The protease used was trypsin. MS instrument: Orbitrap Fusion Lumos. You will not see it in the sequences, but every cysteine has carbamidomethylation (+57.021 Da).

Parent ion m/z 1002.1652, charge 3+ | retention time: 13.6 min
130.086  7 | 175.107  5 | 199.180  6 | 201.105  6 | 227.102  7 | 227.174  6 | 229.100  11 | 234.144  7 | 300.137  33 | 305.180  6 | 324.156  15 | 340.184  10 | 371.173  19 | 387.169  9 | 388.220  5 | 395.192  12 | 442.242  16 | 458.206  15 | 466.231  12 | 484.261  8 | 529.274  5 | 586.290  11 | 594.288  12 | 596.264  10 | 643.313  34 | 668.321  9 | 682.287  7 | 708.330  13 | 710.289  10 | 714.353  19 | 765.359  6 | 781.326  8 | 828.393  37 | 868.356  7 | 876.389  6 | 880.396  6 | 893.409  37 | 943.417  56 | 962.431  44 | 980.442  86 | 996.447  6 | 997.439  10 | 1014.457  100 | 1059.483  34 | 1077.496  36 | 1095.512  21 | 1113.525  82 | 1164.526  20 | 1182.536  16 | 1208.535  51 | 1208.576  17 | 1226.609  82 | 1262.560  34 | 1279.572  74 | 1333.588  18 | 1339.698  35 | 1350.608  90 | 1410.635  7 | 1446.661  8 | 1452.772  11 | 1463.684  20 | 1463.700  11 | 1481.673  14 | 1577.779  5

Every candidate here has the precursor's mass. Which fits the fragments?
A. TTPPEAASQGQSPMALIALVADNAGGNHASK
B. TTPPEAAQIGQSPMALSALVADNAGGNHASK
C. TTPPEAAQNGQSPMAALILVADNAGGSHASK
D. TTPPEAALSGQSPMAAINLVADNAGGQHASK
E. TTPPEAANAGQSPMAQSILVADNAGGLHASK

Option: C; peptide: TTPPEAAQNGQSPMAALILVADNAGGSHASK. Matches (b and y ions) = 4 for A, 4 for B, 20 for C, 4 for D and 5 for E.

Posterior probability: 99%
Peak annotations: 130.09 y1-NH3, 175.11 a2, 199.18 int. LI-CO, 201.11 int. PM-CO, 227.10 int. PE, 227.17 int. LI, 229.10 int. PM, 234.14 y2, 300.14 int. PMA, 305.18 y3, 324.16 int. PPE, 371.17 int. PMAA, 387.17 int. SPMA, 395.19 int. PPEA, 442.24 y4, 466.23 int. PPEAA, 484.26 int. PMAAL, 529.27 y5, 586.29 y6, 594.29 int. PPEAAQ, 643.31 y7, 668.32 b7, 714.35 y8, 828.39 y9, 893.41 b9-NH3, 943.42 y10, 996.45 y11-H2O, 997.44 y11-NH3, 1014.46 y11, 1077.50 b11-H2O, 1095.51 b11, 1113.53 y12, 1164.53 b12-H2O, 1182.54 b12, 1226.61 y13, 1262.56 b13-NH3, 1279.57 b13, 1339.70 y14, 1410.64 b14, 1452.77 y15, 1463.68 b15-H2O, 1481.67 b15